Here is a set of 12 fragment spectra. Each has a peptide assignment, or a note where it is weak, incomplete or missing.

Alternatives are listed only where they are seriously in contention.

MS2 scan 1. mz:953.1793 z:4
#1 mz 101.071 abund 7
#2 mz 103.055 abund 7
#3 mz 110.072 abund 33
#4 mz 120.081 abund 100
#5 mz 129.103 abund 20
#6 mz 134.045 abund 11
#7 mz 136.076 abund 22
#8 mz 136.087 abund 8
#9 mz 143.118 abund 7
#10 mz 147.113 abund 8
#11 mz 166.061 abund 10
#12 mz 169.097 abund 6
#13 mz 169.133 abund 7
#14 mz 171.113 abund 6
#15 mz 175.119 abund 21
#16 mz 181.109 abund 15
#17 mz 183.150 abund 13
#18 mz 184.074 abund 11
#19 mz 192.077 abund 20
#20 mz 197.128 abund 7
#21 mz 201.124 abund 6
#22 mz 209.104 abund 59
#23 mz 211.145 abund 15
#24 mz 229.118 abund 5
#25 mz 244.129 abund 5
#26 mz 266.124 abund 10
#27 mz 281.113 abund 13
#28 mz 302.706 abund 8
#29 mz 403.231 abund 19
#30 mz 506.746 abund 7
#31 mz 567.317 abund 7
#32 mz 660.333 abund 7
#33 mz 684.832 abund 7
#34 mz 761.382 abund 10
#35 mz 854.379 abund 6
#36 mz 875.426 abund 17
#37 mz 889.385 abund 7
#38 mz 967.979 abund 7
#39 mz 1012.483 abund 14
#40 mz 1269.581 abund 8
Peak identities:
m/z 101.071: Q immonium
m/z 110.072: H immonium
m/z 169.097: int(AP)
m/z 175.119: y1
m/z 181.109: a2
m/z 183.150: int(PL-CO)
m/z 201.124: int(VE-CO)
m/z 209.104: b2
m/z 211.145: int(PL)
m/z 229.118: int(VE)
m/z 244.129: int(TAA)
m/z 266.124: b3
m/z 403.231: y3
m/z 506.746: y9 2+
m/z 567.317: int(PLLQD)
m/z 660.333: y6
m/z 684.832: y12 2+
m/z 761.382: y7
m/z 875.426: y8
m/z 889.385: b17-H3PO4 2+
m/z 967.979: y17 2+
m/z 1012.483: y9
m/z 1269.581: y11
ID: AHGNVEEIRAS(ph)TDNDDAPLLQDVEQHNTAADVER [0.55]; else AHGNVEEIRAST(ph)DNDDAPLLQDVEQHNTAADVER [0.35]
Positional isomers that this scan does not fully resolve.
Protein match: V-type proton ATPase subunit a (vph-1, Q01290)

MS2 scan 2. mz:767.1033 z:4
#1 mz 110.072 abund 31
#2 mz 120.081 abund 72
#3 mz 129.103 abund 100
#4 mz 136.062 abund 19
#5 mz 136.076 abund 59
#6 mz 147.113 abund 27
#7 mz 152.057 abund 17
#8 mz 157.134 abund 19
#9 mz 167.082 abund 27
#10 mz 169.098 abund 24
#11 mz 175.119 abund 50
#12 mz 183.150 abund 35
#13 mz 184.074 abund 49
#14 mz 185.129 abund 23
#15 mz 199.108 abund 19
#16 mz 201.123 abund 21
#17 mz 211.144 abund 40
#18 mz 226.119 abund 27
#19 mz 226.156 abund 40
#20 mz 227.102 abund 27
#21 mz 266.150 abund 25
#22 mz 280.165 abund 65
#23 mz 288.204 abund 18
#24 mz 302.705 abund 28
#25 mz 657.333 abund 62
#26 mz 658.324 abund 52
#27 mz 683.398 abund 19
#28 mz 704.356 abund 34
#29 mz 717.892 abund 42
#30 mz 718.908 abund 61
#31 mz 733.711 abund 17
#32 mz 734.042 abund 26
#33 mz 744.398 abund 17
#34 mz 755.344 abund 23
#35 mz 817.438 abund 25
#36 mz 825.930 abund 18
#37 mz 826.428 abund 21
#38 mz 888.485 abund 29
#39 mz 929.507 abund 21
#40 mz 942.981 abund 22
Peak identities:
m/z 110.072: H immonium
m/z 120.081: F immonium
m/z 129.103: y1-H2O
m/z 136.076: Y immonium
m/z 147.113: y1
m/z 157.134: a2
m/z 185.129: b2
m/z 704.356: b7
ID: IASSTFPPAPGDHTPPYPELY(ph)QELDDK [0.20]; else IASSTFPPAPGDHTPPY(ph)PELYQELDDK [0.15]
Positional isomers that this scan does not fully resolve.

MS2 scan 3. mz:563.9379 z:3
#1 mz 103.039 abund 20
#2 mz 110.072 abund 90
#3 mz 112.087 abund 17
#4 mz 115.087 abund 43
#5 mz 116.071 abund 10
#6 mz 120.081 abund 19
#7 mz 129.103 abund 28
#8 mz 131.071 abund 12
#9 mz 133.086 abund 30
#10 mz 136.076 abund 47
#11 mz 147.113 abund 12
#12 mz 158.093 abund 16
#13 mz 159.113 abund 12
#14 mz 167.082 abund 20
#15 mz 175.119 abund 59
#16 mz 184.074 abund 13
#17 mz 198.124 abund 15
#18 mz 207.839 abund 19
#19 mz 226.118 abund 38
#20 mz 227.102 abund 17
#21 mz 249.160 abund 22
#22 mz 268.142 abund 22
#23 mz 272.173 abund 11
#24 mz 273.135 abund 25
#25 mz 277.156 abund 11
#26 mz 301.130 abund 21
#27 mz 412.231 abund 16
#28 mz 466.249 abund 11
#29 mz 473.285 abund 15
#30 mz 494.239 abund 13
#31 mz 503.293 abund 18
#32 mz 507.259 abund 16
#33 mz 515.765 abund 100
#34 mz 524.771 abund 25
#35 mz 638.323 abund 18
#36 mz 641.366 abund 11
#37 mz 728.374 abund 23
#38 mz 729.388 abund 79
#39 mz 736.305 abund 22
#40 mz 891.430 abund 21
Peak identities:
m/z 112.087: R-NH3 immonium
m/z 158.093: y1-NH3
m/z 159.113: a2
m/z 175.119: y1
m/z 412.231: b4-H3PO4
m/z 503.293: y4
m/z 638.323: b6-H3PO4
m/z 729.388: y6
m/z 736.305: b6
ID: SVRS(ph)PEPQPELSQR [0.75]; else S(ph)VRSPEPQPELSQR [0.15]
Positional isomers that this scan does not fully resolve.
Protein match: Clockswitch protein CSW-1 (crf10-1, Q7S159)

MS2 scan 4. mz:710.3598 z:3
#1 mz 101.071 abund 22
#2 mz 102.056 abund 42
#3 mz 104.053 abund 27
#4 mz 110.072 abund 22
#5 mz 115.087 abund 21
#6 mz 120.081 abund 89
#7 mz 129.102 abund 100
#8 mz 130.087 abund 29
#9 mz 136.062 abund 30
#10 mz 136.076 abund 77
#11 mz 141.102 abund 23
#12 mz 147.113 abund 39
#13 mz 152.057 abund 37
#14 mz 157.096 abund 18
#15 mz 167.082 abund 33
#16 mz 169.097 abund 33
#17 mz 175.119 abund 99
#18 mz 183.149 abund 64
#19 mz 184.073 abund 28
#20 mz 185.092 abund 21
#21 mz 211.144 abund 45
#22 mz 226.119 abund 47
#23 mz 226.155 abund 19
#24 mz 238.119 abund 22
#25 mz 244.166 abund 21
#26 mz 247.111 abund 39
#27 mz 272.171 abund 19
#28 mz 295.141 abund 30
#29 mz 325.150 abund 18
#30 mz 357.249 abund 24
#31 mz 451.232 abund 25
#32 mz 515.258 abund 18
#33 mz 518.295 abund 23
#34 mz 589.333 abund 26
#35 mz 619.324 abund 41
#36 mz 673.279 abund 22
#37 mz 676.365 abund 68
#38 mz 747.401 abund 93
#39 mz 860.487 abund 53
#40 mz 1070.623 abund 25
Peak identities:
m/z 101.071: Q immonium
m/z 102.056: E immonium
m/z 129.102: a2
m/z 141.102: int(PA-CO)
m/z 157.096: b2
m/z 167.082: int(PS-H2O)
m/z 169.097: int(PA)
m/z 175.119: y1
m/z 183.149: int(PL-CO)
m/z 185.092: int(PS)
m/z 211.144: int(PL)
m/z 226.119: b3-H3PO4
m/z 451.232: b5-H3PO4
m/z 518.295: y4
m/z 589.333: y5
m/z 619.324: b7-H3PO4
m/z 676.365: y6
m/z 747.401: y7
m/z 860.487: y8
m/z 1070.623: y10
ID: GVS(ph)PQPAPSASPLLASATIER [0.95]
Error: +0.5 ppm | Protein match: LIM zinc-binding domain-containing protein (NCU06668, Q1K6Y8) | Residues whose order the peaks leave open: G1-V2, S3-S11, P12-L13, T18-E20

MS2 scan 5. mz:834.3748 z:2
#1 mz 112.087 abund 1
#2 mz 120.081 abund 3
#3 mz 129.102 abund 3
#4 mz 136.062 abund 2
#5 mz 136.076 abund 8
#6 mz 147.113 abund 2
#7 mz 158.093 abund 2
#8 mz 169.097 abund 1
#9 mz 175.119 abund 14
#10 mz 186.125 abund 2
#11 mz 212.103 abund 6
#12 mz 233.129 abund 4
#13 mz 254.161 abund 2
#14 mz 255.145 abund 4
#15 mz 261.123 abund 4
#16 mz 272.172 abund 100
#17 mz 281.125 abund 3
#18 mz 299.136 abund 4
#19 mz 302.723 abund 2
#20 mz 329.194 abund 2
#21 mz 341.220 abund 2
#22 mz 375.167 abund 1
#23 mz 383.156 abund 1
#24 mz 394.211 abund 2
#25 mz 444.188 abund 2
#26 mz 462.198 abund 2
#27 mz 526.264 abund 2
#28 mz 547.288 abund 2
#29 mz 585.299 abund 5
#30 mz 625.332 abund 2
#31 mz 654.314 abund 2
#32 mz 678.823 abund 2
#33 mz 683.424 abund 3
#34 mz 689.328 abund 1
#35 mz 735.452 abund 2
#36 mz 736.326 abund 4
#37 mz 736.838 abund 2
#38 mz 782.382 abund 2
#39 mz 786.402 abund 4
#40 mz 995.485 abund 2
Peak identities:
m/z 112.087: R-NH3 immonium
m/z 136.076: Y immonium
m/z 158.093: y1-NH3
m/z 175.119: y1
m/z 212.103: int(PN)
m/z 233.129: a2
m/z 254.161: y2-H2O
m/z 255.145: y2-NH3
m/z 261.123: b2
m/z 272.172: y2
m/z 281.125: int(PNS-H2O)
m/z 299.136: int(PNS)
m/z 375.167: b3
m/z 444.188: b4-H2O
m/z 462.198: b4
m/z 526.264: int(PNSLN)
m/z 585.299: y5
m/z 625.332: int(PNSLNV)
m/z 654.314: y6-H3PO4
m/z 689.328: b6
m/z 782.382: y7-H3PO4
m/z 995.485: y9-H3PO4
ID: YPNSLNVQS(ph)PTDPR [0.99]
Error: -0.1 ppm | Protein match: Uncharacterized protein (NCU03260, Q7SEG8) | Residues whose order the peaks leave open: Y1-P2, L5-N6, V7-S9, P10-D12

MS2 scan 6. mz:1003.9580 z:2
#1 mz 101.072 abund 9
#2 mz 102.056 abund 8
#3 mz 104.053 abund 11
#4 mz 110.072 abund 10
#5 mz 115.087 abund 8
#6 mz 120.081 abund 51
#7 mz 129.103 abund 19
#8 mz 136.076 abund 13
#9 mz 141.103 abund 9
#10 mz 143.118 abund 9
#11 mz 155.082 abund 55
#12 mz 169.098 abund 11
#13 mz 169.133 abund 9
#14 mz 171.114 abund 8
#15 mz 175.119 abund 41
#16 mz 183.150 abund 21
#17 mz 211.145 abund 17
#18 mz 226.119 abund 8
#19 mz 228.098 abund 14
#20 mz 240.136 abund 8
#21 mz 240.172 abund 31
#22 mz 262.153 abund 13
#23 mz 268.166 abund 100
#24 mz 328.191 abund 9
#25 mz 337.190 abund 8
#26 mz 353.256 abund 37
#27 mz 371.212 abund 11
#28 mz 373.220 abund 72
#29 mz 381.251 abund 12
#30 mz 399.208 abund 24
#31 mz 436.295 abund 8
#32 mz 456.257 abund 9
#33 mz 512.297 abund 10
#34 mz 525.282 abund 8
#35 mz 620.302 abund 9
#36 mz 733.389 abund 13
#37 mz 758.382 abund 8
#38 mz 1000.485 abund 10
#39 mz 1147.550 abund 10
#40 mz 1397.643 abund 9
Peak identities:
m/z 101.072: Q immonium
m/z 104.053: M immonium
m/z 120.081: F immonium
m/z 136.076: Y immonium
m/z 143.118: int(GI-CO)
m/z 155.082: int(PG)
m/z 171.114: int(GI)
m/z 175.119: y1
m/z 183.150: a2
m/z 211.145: b2
m/z 240.172: a3
m/z 268.166: b3
m/z 353.256: a4
m/z 373.220: y3
m/z 381.251: b4
m/z 399.208: int(PGIM)
m/z 456.257: y4-H3PO4
m/z 512.297: b5
m/z 758.382: y8-H3PO4
m/z 1000.485: y10-H3PO4
m/z 1147.550: y11-H3PO4
m/z 1397.643: y13-H3PO4
ID: LPGIMSYFNQSGAST(ph)PTR [0.85]; else LPGIMSYFNQS(ph)GASTPTR [0.05]; else LPGIMSYFNQSGAS(ph)TPTR [0.05]
Positional isomers that this scan does not fully resolve.
Error: +2.3 ppm | Protein match: non-specific serine/threonine protein kinase (stk-10, V5IQP2) | Residues whose order the peaks leave open: L1-P2, S6-T15, P16-T17

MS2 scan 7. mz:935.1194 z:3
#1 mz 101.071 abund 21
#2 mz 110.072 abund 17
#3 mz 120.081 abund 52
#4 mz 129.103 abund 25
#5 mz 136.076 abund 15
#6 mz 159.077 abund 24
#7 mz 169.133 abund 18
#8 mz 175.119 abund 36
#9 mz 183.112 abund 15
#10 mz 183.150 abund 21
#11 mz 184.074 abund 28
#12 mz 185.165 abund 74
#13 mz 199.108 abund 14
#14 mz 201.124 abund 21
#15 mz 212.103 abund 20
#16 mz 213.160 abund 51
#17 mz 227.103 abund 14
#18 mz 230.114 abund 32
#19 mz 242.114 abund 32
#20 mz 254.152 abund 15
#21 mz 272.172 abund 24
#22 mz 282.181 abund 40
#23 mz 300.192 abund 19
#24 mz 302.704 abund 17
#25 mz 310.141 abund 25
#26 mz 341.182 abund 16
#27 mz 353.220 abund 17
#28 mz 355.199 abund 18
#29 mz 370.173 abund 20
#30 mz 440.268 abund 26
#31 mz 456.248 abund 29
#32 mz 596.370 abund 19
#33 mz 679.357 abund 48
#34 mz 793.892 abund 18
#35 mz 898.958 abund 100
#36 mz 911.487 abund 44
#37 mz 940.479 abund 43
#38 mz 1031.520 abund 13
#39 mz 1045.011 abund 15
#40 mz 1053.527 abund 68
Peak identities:
m/z 101.071: Q immonium
m/z 120.081: F immonium
m/z 159.077: int(SA)
m/z 175.119: y1
m/z 183.112: int(LS-H2O)
m/z 185.165: a2
m/z 199.108: int(PE-CO)
m/z 201.124: int(LS)
m/z 212.103: int(TQ-H2O)
m/z 213.160: b2
m/z 227.103: int(PE)
m/z 230.114: int(TQ)
m/z 272.172: y2
m/z 282.181: b3-H2O
m/z 300.192: b3
m/z 353.220: b4-H2O
m/z 440.268: y4
m/z 456.248: y7 2+
m/z 596.370: y5
m/z 679.357: y11 2+
m/z 793.892: y13 2+
m/z 898.958: y15 2+
m/z 911.487: y7
m/z 940.479: y16-H3PO4 2+
m/z 1053.527: y18-H3PO4 2+
ID: VLSATQPET(ph)PINDALFDWERPAPR [0.99]
Error: -0.5 ppm | Protein match: non-specific serine/threonine protein kinase (un-1, V5IPR0) | Residues whose order the peaks leave open: V1-L2, A4-T9, P10-I11, N12-D13, A14-D17, W18-E19, P21-A22

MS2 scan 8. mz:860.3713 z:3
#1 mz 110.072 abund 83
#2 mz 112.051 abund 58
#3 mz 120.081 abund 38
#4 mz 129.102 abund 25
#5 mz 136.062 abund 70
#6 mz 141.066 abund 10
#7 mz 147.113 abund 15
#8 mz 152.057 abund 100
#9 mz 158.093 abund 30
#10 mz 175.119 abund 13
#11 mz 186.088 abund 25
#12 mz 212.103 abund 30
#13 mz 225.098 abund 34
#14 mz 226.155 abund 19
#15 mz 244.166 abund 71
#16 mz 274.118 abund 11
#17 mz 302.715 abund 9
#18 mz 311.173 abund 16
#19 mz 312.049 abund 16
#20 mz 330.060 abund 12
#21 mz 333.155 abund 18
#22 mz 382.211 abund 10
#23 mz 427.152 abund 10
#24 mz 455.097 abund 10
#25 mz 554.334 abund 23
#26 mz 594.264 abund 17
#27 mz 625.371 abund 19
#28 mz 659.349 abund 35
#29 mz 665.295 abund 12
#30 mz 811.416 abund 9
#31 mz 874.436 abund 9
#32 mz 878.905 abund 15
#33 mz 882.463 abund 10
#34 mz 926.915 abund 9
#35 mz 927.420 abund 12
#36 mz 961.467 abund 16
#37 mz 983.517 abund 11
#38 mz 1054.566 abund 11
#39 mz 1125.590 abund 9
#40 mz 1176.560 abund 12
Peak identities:
m/z 110.072: H immonium
m/z 129.102: y1-H2O
m/z 147.113: y1
m/z 225.098: b2
m/z 226.155: y2-H2O
m/z 244.166: y2
m/z 311.173: int(PNV)
m/z 382.211: int(APNV)
m/z 427.152: b4
m/z 554.334: y5
m/z 594.264: b6-H2O
m/z 625.371: y6
m/z 811.416: y8
m/z 882.463: y9
m/z 983.517: y10
m/z 1054.566: y11
m/z 1125.590: y12
ID: HSSDKGS(ph)THS(ph)AQAAATAADAPNVPK [0.30]; else HSSDKGST(ph)HS(ph)AQAAATAADAPNVPK [0.25]; else HSSDKGS(ph)T(ph)HSAQAAATAADAPNVPK [0.15]; else HSS(ph)DKGSTHS(ph)AQAAATAADAPNVPK [0.10]
Positional isomers that this scan does not fully resolve.

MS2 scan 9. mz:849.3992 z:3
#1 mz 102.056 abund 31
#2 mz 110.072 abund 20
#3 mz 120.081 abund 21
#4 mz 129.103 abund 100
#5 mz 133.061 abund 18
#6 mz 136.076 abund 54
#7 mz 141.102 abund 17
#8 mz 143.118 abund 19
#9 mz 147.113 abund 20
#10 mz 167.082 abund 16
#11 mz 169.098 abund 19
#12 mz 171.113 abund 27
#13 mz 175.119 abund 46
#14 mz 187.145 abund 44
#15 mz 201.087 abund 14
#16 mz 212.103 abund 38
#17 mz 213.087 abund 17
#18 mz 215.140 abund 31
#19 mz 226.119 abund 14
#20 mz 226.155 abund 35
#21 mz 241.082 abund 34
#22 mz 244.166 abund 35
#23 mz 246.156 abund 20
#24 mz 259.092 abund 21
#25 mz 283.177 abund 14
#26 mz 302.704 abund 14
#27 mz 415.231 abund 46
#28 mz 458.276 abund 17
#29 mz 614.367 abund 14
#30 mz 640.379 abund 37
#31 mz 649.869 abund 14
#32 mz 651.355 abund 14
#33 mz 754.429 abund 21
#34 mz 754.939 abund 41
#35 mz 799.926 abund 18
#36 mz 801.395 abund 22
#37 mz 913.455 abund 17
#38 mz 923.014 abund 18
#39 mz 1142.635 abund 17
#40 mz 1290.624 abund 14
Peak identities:
m/z 136.076: Y immonium
m/z 175.119: y1
m/z 187.145: a2
m/z 215.140: b2
m/z 244.166: a3
m/z 246.156: y2
m/z 283.177: int(GKP)
m/z 640.379: y6
m/z 649.869: y12 2+
m/z 754.939: y14 2+
m/z 1142.635: y11
ID: LTGTS(ph)PM(ox)SS(ph)PIRPGYGKPSPLAR [0.45]; else LTGT(ph)S(ph)PM(ox)SSPIRPGYGKPSPLAR [0.10]; else LTGTS(ph)PM(ox)S(ph)SPIRPGYGKPSPLAR [0.10]; else LTGT(ph)SPM(ox)SS(ph)PIRPGYGKPSPLAR [0.10]
Positional isomers that this scan does not fully resolve.

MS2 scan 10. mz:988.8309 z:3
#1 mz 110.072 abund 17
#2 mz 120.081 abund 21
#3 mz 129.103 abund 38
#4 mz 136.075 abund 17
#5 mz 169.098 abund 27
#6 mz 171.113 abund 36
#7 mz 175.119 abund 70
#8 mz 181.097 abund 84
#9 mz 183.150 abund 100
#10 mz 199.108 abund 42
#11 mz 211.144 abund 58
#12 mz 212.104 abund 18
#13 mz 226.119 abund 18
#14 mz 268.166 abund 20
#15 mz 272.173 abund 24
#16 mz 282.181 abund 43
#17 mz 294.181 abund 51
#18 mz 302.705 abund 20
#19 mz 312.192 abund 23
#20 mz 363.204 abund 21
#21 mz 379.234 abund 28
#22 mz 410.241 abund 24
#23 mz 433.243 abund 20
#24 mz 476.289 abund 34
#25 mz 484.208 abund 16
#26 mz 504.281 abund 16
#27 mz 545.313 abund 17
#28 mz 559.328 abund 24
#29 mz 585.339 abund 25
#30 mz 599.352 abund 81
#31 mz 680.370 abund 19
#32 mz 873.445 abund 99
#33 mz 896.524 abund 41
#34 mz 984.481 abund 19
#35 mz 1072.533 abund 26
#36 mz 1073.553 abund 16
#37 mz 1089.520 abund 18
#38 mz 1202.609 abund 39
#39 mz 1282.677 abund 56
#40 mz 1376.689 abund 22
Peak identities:
m/z 129.103: y1-H2O
m/z 282.181: int(PAL)
m/z 294.181: int(LPT-H2O)
m/z 312.192: int(LPT)
m/z 363.204: int(PPPA)
m/z 379.234: int(PPAL)
m/z 410.241: int(PIAQ)
m/z 433.243: y4
m/z 476.289: int(PPPAL)
m/z 484.208: b5-H2O
m/z 504.281: y5
m/z 873.445: y9
m/z 984.481: y10-NH3
m/z 1072.533: y11
m/z 1089.520: b12-H3PO4
m/z 1202.609: b13-H3PO4
m/z 1282.677: y13
ID: EATEAGVS(ph)PPPALPTLAPIAQPNSAATNAK [0.50]; else EAT(ph)EAGVSPPPALPTLAPIAQPNSAATNAK [0.05]
Positional isomers that this scan does not fully resolve.

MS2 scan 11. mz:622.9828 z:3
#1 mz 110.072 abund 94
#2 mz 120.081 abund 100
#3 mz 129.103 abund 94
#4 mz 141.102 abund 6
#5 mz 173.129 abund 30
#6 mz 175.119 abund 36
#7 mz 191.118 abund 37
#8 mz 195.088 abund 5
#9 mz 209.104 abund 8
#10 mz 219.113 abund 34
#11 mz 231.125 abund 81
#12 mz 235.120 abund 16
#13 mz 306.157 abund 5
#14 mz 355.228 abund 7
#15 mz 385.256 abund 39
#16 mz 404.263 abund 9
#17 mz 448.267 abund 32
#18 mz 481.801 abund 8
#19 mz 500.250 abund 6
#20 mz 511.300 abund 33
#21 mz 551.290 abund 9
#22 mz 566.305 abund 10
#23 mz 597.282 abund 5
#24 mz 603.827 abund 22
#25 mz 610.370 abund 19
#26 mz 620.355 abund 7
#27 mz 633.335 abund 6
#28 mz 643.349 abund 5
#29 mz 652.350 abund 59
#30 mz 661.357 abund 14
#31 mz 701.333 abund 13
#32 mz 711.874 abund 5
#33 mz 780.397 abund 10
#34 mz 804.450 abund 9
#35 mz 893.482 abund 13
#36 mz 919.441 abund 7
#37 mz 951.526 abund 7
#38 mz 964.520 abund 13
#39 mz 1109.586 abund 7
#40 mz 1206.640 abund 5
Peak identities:
m/z 110.072: H immonium
m/z 120.081: F immonium
m/z 173.129: a2
m/z 175.119: y1
m/z 191.118: int(AF-CO)
m/z 195.088: int(GH)
m/z 219.113: int(AF)
m/z 235.120: int(HP)
m/z 385.256: y3
m/z 448.267: b4-H2O
m/z 500.250: int(PPSAF)
m/z 511.300: y5-H3PO4
m/z 597.282: int(PSAFGH)
m/z 603.827: y12-H3PO4 2+
m/z 610.370: y6-H3PO4
m/z 643.349: b6-NH3
m/z 652.350: y13-H3PO4 2+
m/z 701.333: y13 2+
m/z 804.450: y8-H3PO4
m/z 951.526: y9-H3PO4
m/z 1109.586: y11-H3PO4
m/z 1206.640: y12-H3PO4
ID: SIKHPPSAFGHVGS(ph)PLR [0.99]
Error: -1.9 ppm | Protein match: Spindle poison sensitivity protein Scp3 (NCU05007, Q7RWD0) | Residues whose order the peaks leave open: S1-H4, P5-S14, P15-L16

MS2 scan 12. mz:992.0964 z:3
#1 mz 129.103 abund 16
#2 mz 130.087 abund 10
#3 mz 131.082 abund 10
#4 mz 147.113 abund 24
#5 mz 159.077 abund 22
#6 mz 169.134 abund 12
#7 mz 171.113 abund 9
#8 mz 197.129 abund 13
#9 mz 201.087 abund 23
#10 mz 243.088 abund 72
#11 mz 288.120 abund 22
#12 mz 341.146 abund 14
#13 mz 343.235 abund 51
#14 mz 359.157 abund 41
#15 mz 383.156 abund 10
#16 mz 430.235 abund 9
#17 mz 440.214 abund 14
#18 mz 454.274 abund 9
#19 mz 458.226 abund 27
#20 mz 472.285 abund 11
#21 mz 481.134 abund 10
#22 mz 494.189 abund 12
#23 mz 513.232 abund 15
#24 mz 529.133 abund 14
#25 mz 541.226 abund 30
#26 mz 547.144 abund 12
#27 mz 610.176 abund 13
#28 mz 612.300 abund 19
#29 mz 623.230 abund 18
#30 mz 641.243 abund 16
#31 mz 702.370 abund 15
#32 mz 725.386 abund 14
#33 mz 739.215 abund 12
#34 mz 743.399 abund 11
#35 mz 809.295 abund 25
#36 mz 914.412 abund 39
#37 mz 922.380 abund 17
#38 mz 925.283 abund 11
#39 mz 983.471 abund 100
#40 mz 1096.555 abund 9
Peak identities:
m/z 129.103: y1-H2O
m/z 130.087: y1-NH3
m/z 131.082: a2
m/z 147.113: y1
m/z 159.077: b2
m/z 169.134: int(PV-CO)
m/z 171.113: int(AV)
m/z 197.129: int(PV)
m/z 201.087: int(AE)
m/z 288.120: b3
m/z 341.146: b4-H2O
m/z 343.235: y3
m/z 359.157: b4
m/z 440.214: b5-H2O
m/z 458.226: b5
m/z 481.134: int(PTS(ph)D)
m/z 541.226: y9 2+
m/z 610.176: int(PTS(ph)DE)
m/z 702.370: y6
m/z 725.386: b8-H2O
m/z 743.399: b8
m/z 983.471: y9-H3PO4
m/z 1096.555: y10-H3PO4
ID: SAEAVITAIPTS(ph)DEEGEIPS(ph)DTEEPVK [0.50]; else SAEAVITAIPT(ph)SDEEGEIPS(ph)DTEEPVK [0.35]
Positional isomers that this scan does not fully resolve.
Protein match: Uncharacterized protein (NCU05968, Q7S1V3)

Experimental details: Sample origin: Neurospora crassa. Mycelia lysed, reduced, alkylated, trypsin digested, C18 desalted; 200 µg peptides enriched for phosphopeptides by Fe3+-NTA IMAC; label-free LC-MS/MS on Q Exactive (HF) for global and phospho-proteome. The protease used was trypsin.